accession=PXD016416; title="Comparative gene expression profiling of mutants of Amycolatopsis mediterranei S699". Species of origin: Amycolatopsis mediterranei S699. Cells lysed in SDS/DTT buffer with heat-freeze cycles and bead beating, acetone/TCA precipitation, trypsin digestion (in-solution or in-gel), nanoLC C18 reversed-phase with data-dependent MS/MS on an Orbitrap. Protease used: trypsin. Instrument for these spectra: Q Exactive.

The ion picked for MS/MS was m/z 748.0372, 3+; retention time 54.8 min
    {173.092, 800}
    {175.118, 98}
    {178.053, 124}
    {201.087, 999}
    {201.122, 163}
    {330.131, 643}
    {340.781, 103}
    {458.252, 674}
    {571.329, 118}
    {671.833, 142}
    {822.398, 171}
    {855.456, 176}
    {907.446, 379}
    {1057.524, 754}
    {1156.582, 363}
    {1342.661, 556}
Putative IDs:
- AEEVGLDSVWVSDHFLPWR | 99%
Mods: none | Calculated mass: 2241.0855 Da | Precursor error: +1.9 ppm | Matched intensity: 94% | Bonds covered: 11 of 18 | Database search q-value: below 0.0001 | Source protein: F420-dependent glucose-6-phosphate dehydrogenase (fgd, A0A9R0NWI9) | Location: 25-43 | Order taken from the database: A1-E2, G5-L6, D7-V9, S12-D13, H14-F15, P17-W18
Assigned peaks:
* 201.087 = b2
* 173.092 = a2
* 1057.524 = y8
* 458.252 = y3
* 330.131 = b3
* 1342.661 = y10
* 907.446 = y15^2
* 1156.582 = y9
* 855.456 = y6
* 822.398 = y13^2
* 671.833 = y10^2
* 571.329 = y4
* 175.118 = y1